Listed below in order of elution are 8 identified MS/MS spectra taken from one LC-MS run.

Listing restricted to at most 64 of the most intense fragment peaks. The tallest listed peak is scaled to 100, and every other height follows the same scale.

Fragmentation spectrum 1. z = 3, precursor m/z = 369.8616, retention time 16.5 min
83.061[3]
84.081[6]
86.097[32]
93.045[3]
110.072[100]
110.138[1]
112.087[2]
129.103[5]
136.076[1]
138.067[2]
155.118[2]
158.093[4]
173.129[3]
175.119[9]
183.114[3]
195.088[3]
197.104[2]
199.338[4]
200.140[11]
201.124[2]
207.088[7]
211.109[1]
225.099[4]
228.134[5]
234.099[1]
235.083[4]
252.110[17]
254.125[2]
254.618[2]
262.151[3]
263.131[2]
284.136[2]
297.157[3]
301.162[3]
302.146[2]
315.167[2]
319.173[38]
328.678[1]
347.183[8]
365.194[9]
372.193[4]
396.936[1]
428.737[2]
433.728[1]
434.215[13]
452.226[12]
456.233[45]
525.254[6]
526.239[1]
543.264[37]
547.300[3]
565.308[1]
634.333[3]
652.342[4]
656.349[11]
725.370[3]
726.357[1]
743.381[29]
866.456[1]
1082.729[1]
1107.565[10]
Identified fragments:
* 175.119 = y1 +R
* 262.151 = y2 +S
* 319.173 = y3 +G
* 456.233 = y4 +H
* 543.264 = y5 +S
* 656.349 = y6 +L
* 328.678 = y6²⁺
* 743.381 = y7 +S
* 372.193 = y7²⁺
* 428.737 = y8²⁺ +L
* 252.110 = b2 +HN
* 365.194 = b3 +L
* 452.226 = b4 +S
* 565.308 = b5 +L
* 652.342 = b6 +S
* 158.093 = y1-NH3
* 301.162 = y3-H2O
* 302.146 = y3-NH3
* 525.254 = y5-H2O
* 526.239 = y5-NH3
* 263.131 = y5-H2O²⁺
* 725.370 = y7-H2O
* 726.357 = y7-NH3
* 234.099 = b2-H2O
* 235.083 = b2-NH3
* 347.183 = b3-H2O
* 434.215 = b4-H2O
* 547.300 = b5-H2O
* 634.333 = b6-H2O
* 1107.565 = precursor
* 173.129 = internal-LS-CO
* 183.114 = internal-LS-H2O
* 195.088 = internal-HG
* 197.104 = internal-SH-CO
* 200.140 = internal-NL-CO
* 201.124 = internal-LS
* 207.088 = internal-SH-H2O
* 225.099 = internal-SH
* 228.134 = internal-NL
* 297.157 = internal-NLS-H2O
* 315.167 = internal-NLS
* 86.097 = imm L/I
* 110.072 = imm H
* 112.087 = imm R-NH3
Best match: HNLSLSHGSR
Assignment confidence: 0.99
Modifications: none
Source protein: Small ribosomal subunit protein uS4 (rpsD, A0A0B7GZT0)

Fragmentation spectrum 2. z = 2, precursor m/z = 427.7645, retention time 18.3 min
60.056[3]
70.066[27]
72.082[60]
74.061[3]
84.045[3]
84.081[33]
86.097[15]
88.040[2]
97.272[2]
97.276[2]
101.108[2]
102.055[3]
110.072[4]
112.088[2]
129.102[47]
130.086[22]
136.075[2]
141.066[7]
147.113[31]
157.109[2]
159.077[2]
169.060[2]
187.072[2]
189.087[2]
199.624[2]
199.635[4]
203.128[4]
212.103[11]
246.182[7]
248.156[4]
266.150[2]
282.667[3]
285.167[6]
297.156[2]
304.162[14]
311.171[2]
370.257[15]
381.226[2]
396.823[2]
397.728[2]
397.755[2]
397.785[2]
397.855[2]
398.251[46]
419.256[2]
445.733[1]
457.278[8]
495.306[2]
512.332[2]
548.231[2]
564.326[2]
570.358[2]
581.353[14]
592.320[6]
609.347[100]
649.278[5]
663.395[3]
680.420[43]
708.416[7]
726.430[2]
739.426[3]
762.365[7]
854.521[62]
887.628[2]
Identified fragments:
* 147.113 = y1 +K
* 246.182 = y2 +V
* 457.278 = y4 +PN
* 570.358 = y5 +I
* 285.167 = b2 +RQ
* 398.251 = b3 +I
* 495.306 = b4 +P
* 248.156 = b4²⁺
* 609.347 = b5 +N
* 708.416 = b6 +V
* 129.102 = y1-H2O
* 130.086 = y1-NH3
* 381.226 = b3-NH3
* 592.320 = b5-NH3
* 370.257 = a3
* 581.353 = a5
* 680.420 = a6
* 419.256 = precursor-NH3²⁺
* 854.521 = precursor
* 212.103 = internal-PN
* 311.171 = internal-PNV
* 70.066 = imm P
* 72.082 = imm V
* 84.045 = imm Q-NH3
* 84.081 = imm K-NH3
* 86.097 = imm L/I
* 101.108 = imm K
* 112.088 = imm R-NH3
Best match: RQIPNVK
Assignment confidence: 0.99
Modifications: none
Source protein: Efflux ABC transporter, permease protein (FUT82_12185, A0A0B7GX42)

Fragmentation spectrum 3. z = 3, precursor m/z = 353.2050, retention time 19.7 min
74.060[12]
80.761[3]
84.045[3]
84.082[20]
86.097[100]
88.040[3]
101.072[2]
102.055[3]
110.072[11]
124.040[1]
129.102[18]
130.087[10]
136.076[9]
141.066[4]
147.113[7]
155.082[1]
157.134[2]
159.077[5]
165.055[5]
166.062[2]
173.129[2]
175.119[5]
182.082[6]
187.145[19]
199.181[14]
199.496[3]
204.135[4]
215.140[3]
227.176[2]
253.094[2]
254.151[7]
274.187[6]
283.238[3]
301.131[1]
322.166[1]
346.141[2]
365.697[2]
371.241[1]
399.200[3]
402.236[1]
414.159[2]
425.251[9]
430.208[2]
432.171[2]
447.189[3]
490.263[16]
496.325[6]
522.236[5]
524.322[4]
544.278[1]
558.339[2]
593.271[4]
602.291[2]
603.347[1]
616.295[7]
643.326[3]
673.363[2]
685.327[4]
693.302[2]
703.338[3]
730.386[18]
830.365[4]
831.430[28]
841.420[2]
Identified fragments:
* 147.113 = y1 +K
* 74.060 = y1²⁺
* 204.135 = y2 +G
* 402.236 = y4 +PT
* 558.339 = y5 +R
* 673.363 = y6 +D
* 730.386 = y7 +G
* 365.697 = y7²⁺
* 831.430 = y8 +T
* 227.176 = b2 +IL
* 129.102 = y1-H2O
* 130.087 = y1-NH3
* 199.181 = a2
* 141.066 = internal-TG-H2O
* 159.077 = internal-TG
* 187.145 = internal-LT-CO
* 215.140 = internal-LT
* 430.208 = internal-TGDR
* 84.082 = imm K-NH3
* 86.097 = imm L/I
* 88.040 = imm D
Best match: ILTGDRPTGK
Assignment confidence: 0.99
Modifications: none

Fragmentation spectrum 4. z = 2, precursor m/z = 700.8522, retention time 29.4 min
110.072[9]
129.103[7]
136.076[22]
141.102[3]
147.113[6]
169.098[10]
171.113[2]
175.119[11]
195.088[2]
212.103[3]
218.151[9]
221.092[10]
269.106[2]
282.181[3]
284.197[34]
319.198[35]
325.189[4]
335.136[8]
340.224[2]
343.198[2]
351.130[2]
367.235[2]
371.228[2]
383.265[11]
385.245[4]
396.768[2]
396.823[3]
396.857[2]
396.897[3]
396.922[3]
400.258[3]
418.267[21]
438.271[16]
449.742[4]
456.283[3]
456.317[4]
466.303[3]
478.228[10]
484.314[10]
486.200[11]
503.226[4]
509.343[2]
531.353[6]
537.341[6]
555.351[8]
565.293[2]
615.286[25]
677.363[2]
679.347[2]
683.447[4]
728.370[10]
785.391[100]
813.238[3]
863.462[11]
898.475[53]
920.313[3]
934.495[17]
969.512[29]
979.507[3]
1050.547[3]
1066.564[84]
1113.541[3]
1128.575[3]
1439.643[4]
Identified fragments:
* 175.119 = y1 +R
* 478.228 = y4 +SSE
* 615.286 = y5 +H
* 728.370 = y6 +L
* 785.391 = y7 +G
* 898.475 = y8 +I
* 449.742 = y8²⁺
* 969.512 = y9 +A
* 1066.564 = y10 +P
* 221.092 = b2 +YG
* 335.136 = b3 +N
* 503.226 = b5 +PA
* 486.200 = b5-NH3
* 141.102 = internal-PA-CO
* 169.098 = internal-PA
* 171.113 = internal-IG
* 212.103 = internal-NP
* 282.181 = internal-PAI
* 284.197 = internal-IGL
* 110.072 = imm H
* 136.076 = imm Y
Best match: YGNPAIGLHSSER
Assignment confidence: 0.99
Modifications: none
Source protein: Fibronectin type III domain protein (FUT82_06470, A0A0B7GVV6)

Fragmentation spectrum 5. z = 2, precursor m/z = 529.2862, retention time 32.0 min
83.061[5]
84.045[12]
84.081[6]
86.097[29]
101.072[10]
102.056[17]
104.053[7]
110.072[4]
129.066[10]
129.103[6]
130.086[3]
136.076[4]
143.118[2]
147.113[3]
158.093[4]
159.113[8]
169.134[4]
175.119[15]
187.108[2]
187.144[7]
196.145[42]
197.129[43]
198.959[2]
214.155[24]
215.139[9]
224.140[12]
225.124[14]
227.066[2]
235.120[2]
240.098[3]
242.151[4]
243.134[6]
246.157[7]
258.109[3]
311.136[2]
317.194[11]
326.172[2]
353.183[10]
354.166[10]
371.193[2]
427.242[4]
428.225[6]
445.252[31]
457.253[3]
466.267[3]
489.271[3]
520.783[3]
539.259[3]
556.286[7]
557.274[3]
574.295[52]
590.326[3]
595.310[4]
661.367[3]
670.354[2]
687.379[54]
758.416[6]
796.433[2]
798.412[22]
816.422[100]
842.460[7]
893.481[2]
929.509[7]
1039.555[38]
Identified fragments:
* 175.119 = y1 +R
* 246.157 = y2 +A
* 317.194 = y3 +A
* 445.252 = y4 +Q
* 574.295 = y5 +E
* 687.379 = y6 +L
* 816.422 = y7 +E
* 929.509 = y8 +I
* 242.151 = b2 +QI
* 371.193 = b3 +E
* 158.093 = y1-NH3
* 427.242 = y4-H2O
* 428.225 = y4-NH3
* 556.286 = y5-H2O
* 557.274 = y5-NH3
* 670.354 = y6-NH3
* 798.412 = y7-H2O
* 224.140 = b2-H2O
* 225.124 = b2-NH3
* 353.183 = b3-H2O
* 354.166 = b3-NH3
* 466.267 = b4-H2O
* 595.310 = b5-H2O
* 101.072 = a1
* 214.155 = a2
* 215.139 = internal-IE-CO
* 240.098 = internal-EQ-H2O
* 243.134 = internal-IE
* 258.109 = internal-EQ
* 84.045 = imm E-H2O
* 86.097 = imm L/I
* 102.056 = imm E
Best match: QIELEQAAR
Assignment confidence: 0.99
Modifications: none
Source protein: Helix-turn-helix domain-containing protein (FUT82_16235, A0A0B7H1F1)

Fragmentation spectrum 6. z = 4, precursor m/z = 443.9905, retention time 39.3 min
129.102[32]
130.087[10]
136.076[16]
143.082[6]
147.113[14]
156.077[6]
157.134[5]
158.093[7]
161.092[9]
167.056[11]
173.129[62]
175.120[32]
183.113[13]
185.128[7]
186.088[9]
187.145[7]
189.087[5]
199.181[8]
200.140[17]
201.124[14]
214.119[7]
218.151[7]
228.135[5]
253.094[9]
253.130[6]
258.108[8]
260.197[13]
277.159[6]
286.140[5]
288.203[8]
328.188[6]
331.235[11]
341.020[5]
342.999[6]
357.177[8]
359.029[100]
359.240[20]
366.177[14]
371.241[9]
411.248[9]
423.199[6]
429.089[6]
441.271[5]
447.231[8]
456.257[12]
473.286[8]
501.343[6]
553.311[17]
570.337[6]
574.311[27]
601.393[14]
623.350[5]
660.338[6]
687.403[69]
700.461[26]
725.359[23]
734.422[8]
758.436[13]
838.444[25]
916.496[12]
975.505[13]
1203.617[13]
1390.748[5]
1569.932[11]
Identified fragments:
* 175.120 = y1 +R
* 288.203 = y2 +L
* 359.240 = y3 +A
* 473.286 = y4 +N
* 570.337 = y5 +P
* 366.177 = b3 +LDH
* 1203.617 = b10
* 158.093 = y1-NH3
* 456.257 = y4-NH3
* 553.311 = y5-NH3
* 277.159 = y5-NH3²⁺
* 447.231 = y8-H2O²⁺
* 1390.748 = y12-NH3
* 201.124 = a2
Best match: LDHINLRPEDPNALR
Assignment confidence: 0.90
Modifications: none

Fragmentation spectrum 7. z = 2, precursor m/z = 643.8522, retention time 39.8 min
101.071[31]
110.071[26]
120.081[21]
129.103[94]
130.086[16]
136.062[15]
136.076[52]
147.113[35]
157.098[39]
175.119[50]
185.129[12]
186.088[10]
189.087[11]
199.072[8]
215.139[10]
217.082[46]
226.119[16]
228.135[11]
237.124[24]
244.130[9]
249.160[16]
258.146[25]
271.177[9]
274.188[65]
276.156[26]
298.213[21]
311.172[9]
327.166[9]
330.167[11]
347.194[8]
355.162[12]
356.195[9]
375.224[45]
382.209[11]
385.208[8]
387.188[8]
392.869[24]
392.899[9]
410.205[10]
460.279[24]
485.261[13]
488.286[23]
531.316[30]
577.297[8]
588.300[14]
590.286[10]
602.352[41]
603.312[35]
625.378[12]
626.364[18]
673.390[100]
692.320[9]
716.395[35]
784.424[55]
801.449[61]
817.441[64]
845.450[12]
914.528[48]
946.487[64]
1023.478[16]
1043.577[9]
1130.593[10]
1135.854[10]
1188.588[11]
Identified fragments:
* 147.113 = y1 +K
* 276.156 = y2 +E
* 375.224 = y3 +V
* 531.316 = y5 +GV
* 602.352 = y6 +A
* 673.390 = y7 +A
* 801.449 = y8 +Q
* 914.528 = y9 +L
* 1043.577 = y10 +E
* 157.098 = b2 +GV
* 244.130 = b3 +S
* 130.086 = y1-NH3
* 258.146 = y2-H2O
* 784.424 = y8-NH3
* 226.119 = b3-H2O
* 355.162 = b4-H2O
* 129.103 = a2
* 189.087 = internal-SE-CO
* 199.072 = internal-SE-H2O
* 217.082 = internal-SE
* 228.135 = internal-AGV
* 330.167 = internal-SEL
* 385.208 = internal-GVVE
* 101.071 = imm Q
Best match: GVSELQAAGVVEK
Assignment confidence: 0.99
Modifications: none
Source protein: FTR1 family iron permease (FUT82_07540, A0A0B7H0Z9)

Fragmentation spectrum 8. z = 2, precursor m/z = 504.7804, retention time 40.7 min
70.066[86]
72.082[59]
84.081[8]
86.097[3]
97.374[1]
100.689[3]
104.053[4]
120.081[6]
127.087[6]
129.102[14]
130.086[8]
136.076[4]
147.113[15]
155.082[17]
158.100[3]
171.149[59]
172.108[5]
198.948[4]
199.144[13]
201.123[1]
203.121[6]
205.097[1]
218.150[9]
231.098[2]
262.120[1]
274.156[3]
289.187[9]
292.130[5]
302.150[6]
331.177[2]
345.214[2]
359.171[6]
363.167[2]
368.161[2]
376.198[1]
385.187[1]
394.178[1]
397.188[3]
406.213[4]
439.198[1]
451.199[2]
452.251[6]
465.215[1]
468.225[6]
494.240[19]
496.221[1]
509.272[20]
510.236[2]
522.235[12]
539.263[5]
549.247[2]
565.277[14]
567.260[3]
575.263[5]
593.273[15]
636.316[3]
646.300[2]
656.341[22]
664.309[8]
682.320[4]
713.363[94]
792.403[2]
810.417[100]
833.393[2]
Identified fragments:
* 147.113 = y1 +K
* 218.150 = y2 +A
* 289.187 = y3 +A
* 452.251 = y4 +Y
* 509.272 = y5 +G
* 656.341 = y6 +F
* 713.363 = y7 +G
* 810.417 = y8 +P
* 199.144 = b2 +VV
* 129.102 = y1-H2O
* 130.086 = y1-NH3
* 201.123 = y2-NH3
* 171.149 = a2
* 127.087 = internal-PG-CO
* 155.082 = internal-PG
* 205.097 = internal-GF
* 262.120 = internal-GFG
* 292.130 = internal-GYA
* 302.150 = internal-PGF
* 359.171 = internal-PGFG
* 363.167 = internal-GYAA
* 368.161 = internal-FGY
* 439.198 = internal-FGYA
* 522.235 = internal-PGFGY
* 593.273 = internal-PGFGYA
* 70.066 = imm P
* 72.082 = imm V
* 84.081 = imm K-NH3
* 120.081 = imm F
* 136.076 = imm Y
Best match: VVPGFGYAAK
Assignment confidence: 0.99
Modifications: none

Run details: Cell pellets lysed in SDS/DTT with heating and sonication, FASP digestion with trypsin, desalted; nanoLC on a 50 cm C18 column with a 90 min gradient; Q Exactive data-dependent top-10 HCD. Recorded for this sample: organism: Treponema phagedenis; material: cell pellet. The proteins underwent trypsin digestion. Tandem mass spectra were obtained on Q Exactive.